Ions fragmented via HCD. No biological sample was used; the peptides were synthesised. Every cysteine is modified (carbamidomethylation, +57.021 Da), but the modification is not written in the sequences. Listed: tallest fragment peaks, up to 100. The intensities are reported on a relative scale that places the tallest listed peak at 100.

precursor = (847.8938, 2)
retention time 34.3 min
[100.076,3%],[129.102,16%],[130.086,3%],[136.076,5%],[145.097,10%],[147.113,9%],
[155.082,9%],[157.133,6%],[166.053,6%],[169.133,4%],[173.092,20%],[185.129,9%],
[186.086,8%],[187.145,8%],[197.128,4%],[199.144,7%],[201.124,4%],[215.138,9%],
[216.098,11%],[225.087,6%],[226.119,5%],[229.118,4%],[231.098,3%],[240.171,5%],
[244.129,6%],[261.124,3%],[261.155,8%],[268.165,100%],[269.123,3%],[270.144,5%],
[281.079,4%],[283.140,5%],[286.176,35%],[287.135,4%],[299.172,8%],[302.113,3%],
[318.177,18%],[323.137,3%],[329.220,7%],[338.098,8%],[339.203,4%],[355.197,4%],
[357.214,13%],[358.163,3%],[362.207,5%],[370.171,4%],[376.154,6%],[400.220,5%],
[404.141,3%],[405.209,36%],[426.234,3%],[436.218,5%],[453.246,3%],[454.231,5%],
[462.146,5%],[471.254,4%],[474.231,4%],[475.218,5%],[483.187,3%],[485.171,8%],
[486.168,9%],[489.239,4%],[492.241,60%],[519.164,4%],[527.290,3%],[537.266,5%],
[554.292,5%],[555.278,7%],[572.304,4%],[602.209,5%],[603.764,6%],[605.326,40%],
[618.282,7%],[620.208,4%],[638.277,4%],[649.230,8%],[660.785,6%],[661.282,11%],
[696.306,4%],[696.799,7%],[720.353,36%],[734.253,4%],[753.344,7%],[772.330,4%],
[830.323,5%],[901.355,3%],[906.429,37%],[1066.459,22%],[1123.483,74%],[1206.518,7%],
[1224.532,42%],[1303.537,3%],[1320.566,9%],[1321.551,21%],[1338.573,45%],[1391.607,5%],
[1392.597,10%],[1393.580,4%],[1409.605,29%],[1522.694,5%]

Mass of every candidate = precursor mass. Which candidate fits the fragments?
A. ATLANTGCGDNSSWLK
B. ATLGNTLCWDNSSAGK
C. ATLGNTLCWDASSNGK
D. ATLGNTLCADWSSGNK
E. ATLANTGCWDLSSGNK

Option: E; peptide: ATLANTGCWDLSSGNK.

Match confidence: high
Assigned peaks:
129.102	y1-H2O
130.086	y1-NH3
145.097	a2
147.113	y1
155.082	b2-H2O
157.133	internal-LA-CO
173.092	b2
185.129	internal-LA
186.086	internal-AN
187.145	internal-TL-CO
197.128	internal-TL-H2O
201.124	internal-LS
215.138	internal-TL
216.098	internal-NT
229.118	internal-DL
244.129	y2-NH3
261.155	y2
268.165	b3-H2O
269.123	internal-ANT-H2O
286.176	b3
287.135	internal-ANT
299.172	internal-LAN
302.113	internal-WD
318.177	y3
329.220	a4
339.203	b4-H2O
357.214	b4
400.220	internal-TLAN
404.141	internal-GCW
405.209	y4
453.246	b5-H2O
454.231	b5-NH3
462.146	internal-CWD
471.254	b5
474.231	y5-H2O
475.218	y5-NH3
492.241	y5
519.164	internal-GCWD
554.292	b6-H2O
555.278	b6-NH3
572.304	b6
603.764	y11-H2O 2+
605.326	y6
660.785	y12-H2O 2+
661.282	y12-NH3 2+
696.306	y13-H2O 2+
696.799	y13-NH3 2+
720.353	y7
753.344	y14-NH3 2+
772.330	b8-NH3
906.429	y8
1066.459	y9
1123.483	y10
1206.518	y11-H2O
1224.532	y11
1320.566	y12-H2O
1321.551	y12-NH3
1338.573	y12
1391.607	y13-H2O
1409.605	y13
1522.694	y14